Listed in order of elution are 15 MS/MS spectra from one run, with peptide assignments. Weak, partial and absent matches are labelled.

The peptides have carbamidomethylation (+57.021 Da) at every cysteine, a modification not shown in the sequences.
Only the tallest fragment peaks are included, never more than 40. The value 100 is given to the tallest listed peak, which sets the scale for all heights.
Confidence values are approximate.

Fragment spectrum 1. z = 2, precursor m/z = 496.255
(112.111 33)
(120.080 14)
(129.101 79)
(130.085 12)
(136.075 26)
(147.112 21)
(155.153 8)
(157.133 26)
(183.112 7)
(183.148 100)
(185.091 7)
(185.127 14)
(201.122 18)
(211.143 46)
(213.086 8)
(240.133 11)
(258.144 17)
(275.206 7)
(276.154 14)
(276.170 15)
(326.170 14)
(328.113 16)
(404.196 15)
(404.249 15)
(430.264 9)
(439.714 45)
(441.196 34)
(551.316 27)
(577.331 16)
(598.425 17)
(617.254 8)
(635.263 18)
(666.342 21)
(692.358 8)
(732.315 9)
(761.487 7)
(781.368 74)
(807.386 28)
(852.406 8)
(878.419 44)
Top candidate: unassigned

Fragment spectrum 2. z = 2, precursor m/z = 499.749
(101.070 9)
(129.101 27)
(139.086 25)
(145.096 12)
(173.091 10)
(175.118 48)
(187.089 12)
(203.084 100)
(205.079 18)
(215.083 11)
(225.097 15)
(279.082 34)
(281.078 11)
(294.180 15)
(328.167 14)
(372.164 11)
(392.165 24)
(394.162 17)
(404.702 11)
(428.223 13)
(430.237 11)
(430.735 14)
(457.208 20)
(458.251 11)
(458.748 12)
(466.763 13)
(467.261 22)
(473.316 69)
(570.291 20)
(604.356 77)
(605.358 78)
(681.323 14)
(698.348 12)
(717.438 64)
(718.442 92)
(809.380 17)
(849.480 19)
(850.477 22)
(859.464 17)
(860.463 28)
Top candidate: ATQQLM[Dioxidation]FK - possible, 40% / none of these - possible, 60%
Peaks accounted for:
m/z 294.180: y(2) +FK
m/z 457.208: y(3) +M[Dioxidation]
m/z 570.291: y(4) +L
m/z 698.348: y(5) +Q
m/z 173.091: b(2) +AT
m/z 129.101: y(1)-H2O
m/z 681.323: y(5)-NH3
m/z 809.380: y(6)-NH3
m/z 145.096: a(2)
m/z 101.070: Q immonium

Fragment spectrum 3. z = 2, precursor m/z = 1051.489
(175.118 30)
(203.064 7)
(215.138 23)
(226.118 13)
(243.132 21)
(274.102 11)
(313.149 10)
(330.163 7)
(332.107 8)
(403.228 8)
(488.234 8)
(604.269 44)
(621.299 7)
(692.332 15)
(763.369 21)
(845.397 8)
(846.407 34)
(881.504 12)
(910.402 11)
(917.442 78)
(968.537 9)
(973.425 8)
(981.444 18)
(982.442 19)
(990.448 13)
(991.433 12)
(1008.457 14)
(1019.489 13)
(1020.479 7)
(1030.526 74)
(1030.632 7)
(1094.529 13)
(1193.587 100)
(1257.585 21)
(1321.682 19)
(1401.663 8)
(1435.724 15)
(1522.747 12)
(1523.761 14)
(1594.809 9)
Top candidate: LESDASNKYLAM[Oxidation]AAW[Dioxidation]LDR - probable, 90%
Elemental formula: C90H140N24O32S
Calculated monoisotopic mass: 2100.9786 Da
Peaks accounted for:
m/z 175.118: y(1) +R
m/z 403.228: y(3) +LD
m/z 621.299: y(4) +W[Dioxidation]
m/z 692.332: y(5) +A
m/z 763.369: y(6) +A
m/z 910.402: y(7) +M[Oxidation]
m/z 981.444: y(8) +A
m/z 1094.529: y(9) +L
m/z 1257.585: y(10) +Y
m/z 243.132: b(2) +LE
m/z 330.163: b(3) +S
m/z 845.397: b(8)
m/z 1008.457: b(9) +Y
m/z 604.269: y(4)-NH3
m/z 846.407: y(7)-CH4SO
m/z 917.442: y(8)-CH4SO
m/z 1030.526: y(9)-CH4SO
m/z 1193.587: y(10)-CH4SO
m/z 1321.682: y(11)-CH4SO
m/z 1435.724: y(12)-CH4SO
m/z 1522.747: y(13)-CH4SO
m/z 990.448: b(9)-H2O
m/z 991.433: b(9)-NH3
m/z 215.138: a(2)
m/z 1019.489: precursor-CH4SO²⁺
m/z 274.102: internal SDA
m/z 332.107: internal ESD
m/z 982.442: y(8) 13C
m/z 1523.761: y(13)-CH4SO 13C

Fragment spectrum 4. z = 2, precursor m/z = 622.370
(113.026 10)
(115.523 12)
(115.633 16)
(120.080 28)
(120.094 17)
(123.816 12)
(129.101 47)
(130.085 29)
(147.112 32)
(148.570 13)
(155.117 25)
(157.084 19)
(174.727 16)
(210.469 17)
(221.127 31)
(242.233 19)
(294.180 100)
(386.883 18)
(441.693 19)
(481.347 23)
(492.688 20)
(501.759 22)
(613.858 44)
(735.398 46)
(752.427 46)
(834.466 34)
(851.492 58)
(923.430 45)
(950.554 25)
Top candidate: [Delta:H(2)C(2)]-KGALLENVVFK - unlikely, 30% / none of these - likely, 70%
Peaks accounted for:
m/z 147.112: y(1) +K
m/z 294.180: y(2) +F
m/z 735.398: y(6)
m/z 155.117: b(1) +[Delta:H(2)C(2)]-K
m/z 752.427: b(7)
m/z 851.492: b(8) +V
m/z 950.554: b(9) +V
m/z 129.101: y(1)-H2O
m/z 130.085: y(1)-NH3
m/z 834.466: b(8)-NH3
m/z 613.858: precursor-NH3²⁺
m/z 120.080: F immonium

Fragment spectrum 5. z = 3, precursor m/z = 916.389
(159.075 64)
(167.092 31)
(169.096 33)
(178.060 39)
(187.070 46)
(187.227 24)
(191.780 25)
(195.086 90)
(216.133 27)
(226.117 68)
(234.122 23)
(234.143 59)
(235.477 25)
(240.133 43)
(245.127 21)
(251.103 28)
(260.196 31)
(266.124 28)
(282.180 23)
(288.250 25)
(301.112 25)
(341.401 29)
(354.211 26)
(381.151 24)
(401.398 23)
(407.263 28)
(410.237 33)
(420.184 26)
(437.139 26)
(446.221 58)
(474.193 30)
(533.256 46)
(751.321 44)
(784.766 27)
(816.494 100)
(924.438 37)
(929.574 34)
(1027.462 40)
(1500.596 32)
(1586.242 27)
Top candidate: GENFDSPQKPFGGDEDYIW[Dioxidation]SPDSK - possible, 40% / none of these - possible, 60%
Peaks accounted for:
m/z 234.143: y(2) +SK
m/z 446.221: y(4) +PD
m/z 533.256: y(5) +S
m/z 751.321: y(6) +W[Dioxidation]
m/z 1027.462: y(8) +YI
m/z 1500.596: y(13)
m/z 187.070: b(2) +GE
m/z 301.112: b(3) +N
m/z 216.133: y(2)-H2O
m/z 159.075: a(2)
m/z 354.211: internal PQK
m/z 474.193: internal PFGGD

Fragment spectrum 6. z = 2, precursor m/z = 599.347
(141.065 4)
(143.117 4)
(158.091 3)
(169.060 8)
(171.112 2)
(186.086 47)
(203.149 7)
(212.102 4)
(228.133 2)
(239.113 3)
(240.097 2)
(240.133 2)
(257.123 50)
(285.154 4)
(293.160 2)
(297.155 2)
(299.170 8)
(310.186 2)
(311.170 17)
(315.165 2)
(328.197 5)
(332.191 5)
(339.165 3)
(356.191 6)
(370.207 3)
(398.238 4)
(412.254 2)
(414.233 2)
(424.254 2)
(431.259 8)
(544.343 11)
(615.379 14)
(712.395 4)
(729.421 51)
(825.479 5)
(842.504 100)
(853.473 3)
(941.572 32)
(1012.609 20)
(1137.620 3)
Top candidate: ANAVLNALVER[Dimethyl] - probable, 90%
Elemental formula: C52H92N16O16
Calculated monoisotopic mass: 1196.6877 Da
Peaks accounted for:
m/z 203.149: y(1) +R[Dimethyl]
m/z 332.191: y(2) +E
m/z 431.259: y(3) +V
m/z 544.343: y(4) +L
m/z 615.379: y(5) +A
m/z 729.421: y(6) +N
m/z 842.504: y(7) +L
m/z 941.572: y(8) +V
m/z 1012.609: y(9) +A
m/z 186.086: b(2) +AN
m/z 257.123: b(3) +A
m/z 356.191: b(4) +V
m/z 315.165: y(2)-NH3
m/z 414.233: y(3)-NH3
m/z 712.395: y(6)-NH3
m/z 825.479: y(7)-NH3
m/z 169.060: b(2)-NH3
m/z 239.113: b(3)-H2O
m/z 240.097: b(3)-NH3
m/z 339.165: b(4)-NH3
m/z 158.091: a(2)
m/z 328.197: a(4)
m/z 143.117: internal AV-CO
m/z 171.112: internal AV
m/z 228.133: internal LN
m/z 285.154: internal NAV
m/z 299.170: internal LNA
m/z 398.238: internal NAVL
m/z 412.254: internal LNAL

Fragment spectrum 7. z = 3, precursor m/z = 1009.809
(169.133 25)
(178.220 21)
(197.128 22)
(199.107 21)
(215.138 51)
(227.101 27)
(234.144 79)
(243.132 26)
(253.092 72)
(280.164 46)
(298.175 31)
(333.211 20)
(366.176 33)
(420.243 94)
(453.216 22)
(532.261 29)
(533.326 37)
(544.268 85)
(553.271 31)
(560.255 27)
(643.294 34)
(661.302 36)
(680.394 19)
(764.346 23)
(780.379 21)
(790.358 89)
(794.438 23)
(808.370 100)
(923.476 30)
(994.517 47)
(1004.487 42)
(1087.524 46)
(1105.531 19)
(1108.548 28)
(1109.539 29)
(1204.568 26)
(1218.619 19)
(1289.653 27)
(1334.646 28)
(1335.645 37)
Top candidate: DHIGHTFPVTLANSDSPEN[Deamidated]AENFISVSK - likely, 80% / DHIGHTFPVTLAN[Deamidated]SDSPENAENFISVSK - unlikely, 10%
Peaks accounted for for the first candidate:
m/z 234.144: y(2) +SK
m/z 333.211: y(3) +V
m/z 420.243: y(4) +S
m/z 533.326: y(5) +I
m/z 680.394: y(6) +F
m/z 794.438: y(7) +N
m/z 923.476: y(8) +E
m/z 994.517: y(9) +A
m/z 1109.539: y(10) +N[Deamidated]
m/z 1335.645: y(12) +PE
m/z 253.092: b(2) +DH
m/z 366.176: b(3) +I
m/z 560.255: b(5) +GH
m/z 661.302: b(6) +T
m/z 808.370: b(7) +F
m/z 453.216: b(8)²⁺ +P
m/z 1004.487: b(9) +V
m/z 1105.531: b(10) +T
m/z 553.271: b(10)²⁺
m/z 1218.619: b(11) +L
m/z 1289.653: b(12) +A
m/z 643.294: b(6)-H2O
m/z 790.358: b(7)-H2O
m/z 1087.524: b(10)-H2O
m/z 544.268: b(10)-H2O²⁺
m/z 532.261: a(5)
m/z 780.379: a(7)
m/z 169.133: internal PV-CO
m/z 197.128: internal PV
m/z 199.107: internal PE-CO
m/z 215.138: internal TL
m/z 227.101: internal PE
m/z 280.164: internal PVT-H2O
m/z 298.175: internal PVT

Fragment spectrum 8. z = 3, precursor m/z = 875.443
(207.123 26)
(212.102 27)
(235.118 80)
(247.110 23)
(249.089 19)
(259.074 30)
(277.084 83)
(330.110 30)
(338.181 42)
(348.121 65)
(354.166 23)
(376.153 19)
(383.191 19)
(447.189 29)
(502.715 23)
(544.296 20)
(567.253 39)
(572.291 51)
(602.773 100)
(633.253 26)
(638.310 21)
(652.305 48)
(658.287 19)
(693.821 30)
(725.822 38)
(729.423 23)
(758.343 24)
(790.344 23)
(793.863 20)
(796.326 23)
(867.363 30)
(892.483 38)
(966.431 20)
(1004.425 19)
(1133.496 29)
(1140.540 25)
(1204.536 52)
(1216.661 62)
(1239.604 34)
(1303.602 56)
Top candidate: GQVEVN[Deamidated]DHLQTSVPNIYAIGDVVR - unlikely, 25% / GQ[Deamidated]VEVNDHLQTSVPNIYAIGDVVR - unlikely, 10% / GQVEVNDHLQ[Deamidated]TSVPNIYAIGDVVR - unlikely, 5% / none of these - possible, 60%
Peaks accounted for for the first candidate:
m/z 729.423: y(7)
m/z 892.483: y(8) +Y
m/z 1216.661: y(11) +PNI
m/z 1204.536: b(11)-H2O
m/z 602.773: b(11)-H2O²⁺

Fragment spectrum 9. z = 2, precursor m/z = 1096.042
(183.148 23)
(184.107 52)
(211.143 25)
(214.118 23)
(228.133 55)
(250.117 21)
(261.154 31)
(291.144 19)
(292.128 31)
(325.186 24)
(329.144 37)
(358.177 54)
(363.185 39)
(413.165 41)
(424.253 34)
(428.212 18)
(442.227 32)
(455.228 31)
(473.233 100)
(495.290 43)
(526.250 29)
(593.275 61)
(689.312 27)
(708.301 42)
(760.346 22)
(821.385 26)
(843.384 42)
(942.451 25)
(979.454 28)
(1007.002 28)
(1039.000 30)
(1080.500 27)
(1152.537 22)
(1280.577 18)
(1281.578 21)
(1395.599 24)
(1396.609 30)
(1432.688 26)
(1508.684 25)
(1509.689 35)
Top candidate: INVDVFAPGEEIYATVPN[Deamidated]NK - unlikely, 35% / none of these - likely, 65%
Peaks accounted for:
m/z 261.154: y(2) +NK
m/z 473.233: y(4) +PN[Deamidated]
m/z 1432.688: y(13)
m/z 228.133: b(2) +IN
m/z 442.227: b(4) +VD

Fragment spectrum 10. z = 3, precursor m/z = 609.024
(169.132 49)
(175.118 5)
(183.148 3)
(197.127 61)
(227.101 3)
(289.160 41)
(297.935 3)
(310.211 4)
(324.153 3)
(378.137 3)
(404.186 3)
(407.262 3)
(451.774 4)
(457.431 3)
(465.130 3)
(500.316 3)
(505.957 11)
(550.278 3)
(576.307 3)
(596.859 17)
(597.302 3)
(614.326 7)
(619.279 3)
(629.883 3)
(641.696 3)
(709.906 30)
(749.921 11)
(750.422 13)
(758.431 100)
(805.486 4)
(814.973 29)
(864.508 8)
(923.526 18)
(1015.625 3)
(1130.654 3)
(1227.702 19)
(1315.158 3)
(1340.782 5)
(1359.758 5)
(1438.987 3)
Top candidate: PVIPPELRPLVPLDGGR - confident, 99%
Elemental formula: C84H141N23O22
Calculated monoisotopic mass: 1824.0622 Da
Peaks accounted for:
m/z 175.118: y(1) +R
m/z 289.160: y(3) +GG
m/z 404.186: y(4) +D
m/z 614.326: y(6) +PL
m/z 923.526: y(9) +PLV
m/z 596.859: y(11)²⁺ +LR
m/z 709.906: y(13)²⁺ +PE
m/z 758.431: y(14)²⁺ +P
m/z 505.957: y(14)³⁺
m/z 814.973: y(15)²⁺ +I
m/z 864.508: y(16)²⁺ +V
m/z 197.127: b(2) +PV
m/z 310.211: b(3) +I
m/z 407.262: b(4) +P
m/z 451.774: b(8)²⁺
m/z 597.302: y(6)-NH3
m/z 749.921: y(14)-NH3²⁺
m/z 169.132: a(2)
m/z 227.101: internal PE
m/z 324.153: internal PPE
m/z 750.422: y(14)-NH3²⁺ 13C

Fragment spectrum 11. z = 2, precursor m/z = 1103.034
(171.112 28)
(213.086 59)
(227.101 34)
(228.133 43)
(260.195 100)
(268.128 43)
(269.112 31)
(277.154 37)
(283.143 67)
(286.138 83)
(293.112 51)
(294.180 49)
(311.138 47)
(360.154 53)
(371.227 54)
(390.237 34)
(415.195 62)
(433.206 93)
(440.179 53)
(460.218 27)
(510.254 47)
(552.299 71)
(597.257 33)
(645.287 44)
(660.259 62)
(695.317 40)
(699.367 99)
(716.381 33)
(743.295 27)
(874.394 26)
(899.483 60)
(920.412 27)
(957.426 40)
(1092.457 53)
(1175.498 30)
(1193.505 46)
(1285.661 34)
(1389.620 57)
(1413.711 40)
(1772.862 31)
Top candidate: [Acetyl]-KDFPDFGAGDTITVFYEIK - probable, 90%
Elemental formula: C104H149N21O32
Calculated monoisotopic mass: 2204.0678 Da
Peaks accounted for:
m/z 260.195: y(2) +IK
m/z 552.299: y(4) +YE
m/z 699.367: y(5) +F
m/z 899.483: y(7) +TV
m/z 1285.661: y(11)
m/z 1413.711: y(13) +GA
m/z 1772.862: y(16) +PDF
m/z 171.112: b(1) +[Acetyl]-K
m/z 286.138: b(2) +D
m/z 433.206: b(3) +F
m/z 645.287: b(5) +PD
m/z 920.412: b(8) +FGA
m/z 1092.457: b(10) +GD
m/z 1193.505: b(11) +T
m/z 597.257: b(11)²⁺
m/z 371.227: y(3)-H2O
m/z 268.128: b(2)-H2O
m/z 269.112: b(2)-NH3
m/z 415.195: b(3)-H2O
m/z 1175.498: b(11)-H2O
m/z 1389.620: b(13)-H2O
m/z 695.317: b(13)-H2O²⁺
m/z 213.086: internal PD
m/z 283.143: internal FY-CO
m/z 293.112: internal YE
m/z 311.138: internal FY
m/z 360.154: internal DFP
m/z 440.179: internal FYE

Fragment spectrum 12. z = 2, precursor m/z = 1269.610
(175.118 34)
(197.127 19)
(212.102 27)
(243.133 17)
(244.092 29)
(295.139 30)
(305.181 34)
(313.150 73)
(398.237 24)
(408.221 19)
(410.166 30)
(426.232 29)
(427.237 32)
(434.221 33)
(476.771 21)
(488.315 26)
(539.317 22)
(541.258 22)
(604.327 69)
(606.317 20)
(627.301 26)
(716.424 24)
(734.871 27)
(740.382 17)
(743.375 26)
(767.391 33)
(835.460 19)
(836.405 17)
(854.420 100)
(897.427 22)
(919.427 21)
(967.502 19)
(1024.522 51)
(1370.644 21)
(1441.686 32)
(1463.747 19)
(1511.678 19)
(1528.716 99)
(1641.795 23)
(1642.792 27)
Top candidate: GGEIDPNTLISAW[Dioxidation]QGISYGIESAK - probable, 90%
Elemental formula: C111H172N28O40
Calculated monoisotopic mass: 2537.2286 Da
Peaks accounted for:
m/z 305.181: y(3) +SAK
m/z 434.221: y(4) +E
m/z 604.327: y(6) +GI
m/z 767.391: y(7) +Y
m/z 854.420: y(8) +S
m/z 967.502: y(9) +I
m/z 1024.522: y(10) +G
m/z 1370.644: y(12) +W[Dioxidation]Q
m/z 1441.686: y(13) +A
m/z 1528.716: y(14) +S
m/z 1641.795: y(15) +I
m/z 244.092: b(3) +GGE
m/z 897.427: b(9)
m/z 836.405: y(8)-H2O
m/z 1511.678: y(14)-NH3
m/z 212.102: internal PN
m/z 243.133: internal EI
m/z 295.139: internal PNT-H2O
m/z 313.150: internal PNT
m/z 426.232: internal PNTL
m/z 539.317: internal PNTLI
m/z 1642.792: y(15) 13C

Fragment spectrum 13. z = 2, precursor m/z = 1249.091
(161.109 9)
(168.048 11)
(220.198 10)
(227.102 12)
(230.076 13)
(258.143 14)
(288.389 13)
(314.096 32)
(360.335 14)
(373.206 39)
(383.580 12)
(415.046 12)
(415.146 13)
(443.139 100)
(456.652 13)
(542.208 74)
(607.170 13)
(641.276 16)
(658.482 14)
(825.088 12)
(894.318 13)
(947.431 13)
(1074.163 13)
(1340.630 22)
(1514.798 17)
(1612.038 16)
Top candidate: [Delta:H(2)C(2)]-DGDEVVQLYINDVYSSVTTPEK - possible, 40% / none of these - possible, 60%
Peaks accounted for:
m/z 373.206: y(3) +PEK
m/z 314.096: b(3) +[Delta:H(2)C(2)]-DGD
m/z 443.139: b(4) +E
m/z 542.208: b(5) +V
m/z 641.276: b(6) +V
m/z 258.143: y(2)-H2O
m/z 415.146: a(4)
m/z 227.102: internal PE
m/z 230.076: internal ND

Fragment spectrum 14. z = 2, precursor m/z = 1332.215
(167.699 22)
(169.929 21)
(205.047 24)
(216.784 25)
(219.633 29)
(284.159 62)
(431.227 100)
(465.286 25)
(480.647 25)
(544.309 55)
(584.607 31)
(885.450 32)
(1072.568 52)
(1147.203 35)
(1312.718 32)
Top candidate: [Delta:H(2)C(2)]-SGLFISTTSIGGLIAFPLGSVYHATK - possible, 40% / none of these - possible, 60%
Peaks accounted for:
m/z 1072.568: y(10)
m/z 284.159: b(3) +[Delta:H(2)C(2)]-SGL
m/z 431.227: b(4) +F
m/z 544.309: b(5) +I

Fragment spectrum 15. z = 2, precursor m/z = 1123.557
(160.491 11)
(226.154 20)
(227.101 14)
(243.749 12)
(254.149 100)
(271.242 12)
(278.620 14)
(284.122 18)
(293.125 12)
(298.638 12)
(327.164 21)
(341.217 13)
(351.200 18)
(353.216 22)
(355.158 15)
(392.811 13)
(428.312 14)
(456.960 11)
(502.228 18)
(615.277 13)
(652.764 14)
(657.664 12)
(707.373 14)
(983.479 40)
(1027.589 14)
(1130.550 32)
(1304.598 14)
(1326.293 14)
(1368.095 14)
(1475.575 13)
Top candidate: [Delta:H(2)C(2)]-INVPEGAFYVFPDVSSFFGK - possible, 40% / none of these - possible, 60%
Peaks accounted for:
m/z 351.200: y(3) +FGK
m/z 983.479: y(9)
m/z 1130.550: y(10) +F
m/z 254.149: b(2) +[Delta:H(2)C(2)]-IN
m/z 353.216: b(3) +V
m/z 707.373: b(7)
m/z 226.154: a(2)
m/z 227.101: internal PE
m/z 284.122: internal PEG
m/z 355.158: internal PEGA
m/z 502.228: internal PEGAF

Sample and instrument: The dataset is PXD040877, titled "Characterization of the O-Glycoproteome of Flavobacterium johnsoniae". Organism of origin: Flavobacterium johnsoniae UW101. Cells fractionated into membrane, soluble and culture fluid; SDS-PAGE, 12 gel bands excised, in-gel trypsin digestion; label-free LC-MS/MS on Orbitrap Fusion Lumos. Recorded for this sample: strain: UW101; material: soluble fraction; extract: SDS-PAGE gel bands, trypsin digest. Protease used: trypsin. Instrument: Orbitrap Fusion Lumos.